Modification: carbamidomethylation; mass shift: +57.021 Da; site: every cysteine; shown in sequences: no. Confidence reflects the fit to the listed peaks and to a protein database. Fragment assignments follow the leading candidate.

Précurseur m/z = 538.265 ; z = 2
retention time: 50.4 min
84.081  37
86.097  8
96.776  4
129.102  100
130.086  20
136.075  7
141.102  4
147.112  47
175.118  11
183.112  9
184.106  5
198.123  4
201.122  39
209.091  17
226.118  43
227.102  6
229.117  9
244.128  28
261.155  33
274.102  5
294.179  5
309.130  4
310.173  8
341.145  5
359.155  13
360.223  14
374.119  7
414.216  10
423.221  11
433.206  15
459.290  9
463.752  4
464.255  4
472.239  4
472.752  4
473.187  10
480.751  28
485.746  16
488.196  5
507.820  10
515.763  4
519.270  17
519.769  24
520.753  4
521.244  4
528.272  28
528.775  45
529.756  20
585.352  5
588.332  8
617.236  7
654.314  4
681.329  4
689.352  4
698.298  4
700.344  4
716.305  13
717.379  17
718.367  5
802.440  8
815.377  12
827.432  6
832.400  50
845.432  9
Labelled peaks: 147.112 y1 | 261.155 y2 | 360.223 y3 | 459.290 y4 | 588.332 y5 | 717.379 y6 | 832.400 y7 | 480.751 y8++ | 244.128 b2 | 359.155 b3 | 488.196 b4 | 617.236 b5 | 716.305 b6 | 815.377 b7 | 129.102 y1-H2O | 130.086 y1-NH3 | 700.344 y6-NH3 | 472.239 y8-NH3++ | 226.118 b2-H2O | 227.102 b2-NH3 | 341.145 b3-H2O | 698.298 b6-H2O | 529.756 precursor-NH3++ | 201.122 int(EV-CO) | 229.117 int(EV) | 374.119 int(DEE) | 473.187 int(DEEV) | 84.081 imm K-NH3
Possible peptides: {"DKDEEVVNK": "near certain, 99%"}
Share of listed intensity explained: 64%
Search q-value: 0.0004
Residues whose order the peaks leave open: none

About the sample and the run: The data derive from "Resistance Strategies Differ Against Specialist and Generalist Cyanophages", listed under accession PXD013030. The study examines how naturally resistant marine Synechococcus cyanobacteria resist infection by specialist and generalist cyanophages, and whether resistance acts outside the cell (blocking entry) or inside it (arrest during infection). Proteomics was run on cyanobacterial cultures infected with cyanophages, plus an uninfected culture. The sample: organism: Synechococcus; treatment: cyanophage infection. Protein digestion was performed with trypsin. Run on Q Exactive, fragmented with HCD.